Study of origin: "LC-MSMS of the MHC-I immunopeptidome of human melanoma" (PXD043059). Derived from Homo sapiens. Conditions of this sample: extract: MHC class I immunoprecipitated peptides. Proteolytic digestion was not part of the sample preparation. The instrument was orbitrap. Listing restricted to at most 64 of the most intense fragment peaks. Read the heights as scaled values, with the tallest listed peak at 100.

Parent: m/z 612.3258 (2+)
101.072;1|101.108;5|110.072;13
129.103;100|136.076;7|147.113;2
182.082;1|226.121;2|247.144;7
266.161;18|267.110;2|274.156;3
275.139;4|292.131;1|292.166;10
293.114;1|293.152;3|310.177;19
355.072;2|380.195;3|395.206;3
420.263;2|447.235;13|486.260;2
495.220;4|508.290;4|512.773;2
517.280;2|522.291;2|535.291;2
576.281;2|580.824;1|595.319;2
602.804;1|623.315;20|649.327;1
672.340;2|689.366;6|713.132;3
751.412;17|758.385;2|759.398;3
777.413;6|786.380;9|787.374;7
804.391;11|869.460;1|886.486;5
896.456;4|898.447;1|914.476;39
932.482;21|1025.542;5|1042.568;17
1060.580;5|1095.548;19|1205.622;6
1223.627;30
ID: KYKDLEHKY
How sure: 99%
Lower-ranked matches: none in contention
Mods: none | Formula: C57H86N14O16 | Calculated mass: 1222.6346 Da | Matched intensity: 57% | Bonds covered: 8 of 8 | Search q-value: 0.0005 | Source protein: Angiopoietin-related protein 2 (ANGPTL2, Q9UKU9) | Position in protein: 175-183 | Protein's organism: Homo sapiens | Observed mass: 1222.637 Da
Peak annotations:
914.476 b7
932.482 y7
1095.548 y8
310.177 y2
266.161 int HK
1042.568 b8
447.235 y3
110.072 imm H
804.391 y6
292.166 b2
786.380 y6-H2O
136.076 imm Y
787.374 y6-NH3
689.366 y5
777.413 b6
1025.542 b8-NH3
886.486 a7
101.108 a1
495.220 int DLEH
508.290 int LEHK
275.139 b2-NH3
896.456 b7-H2O
759.398 b6-H2O
380.195 int LEH
293.152 y2-NH3
395.206 int EHK
274.156 b2-H2O
267.110 int EH
672.340 y5-NH3
420.263 b3
576.281 y4
517.280 b4-H2O
486.260 int KDLE
535.291 b4
182.082 y1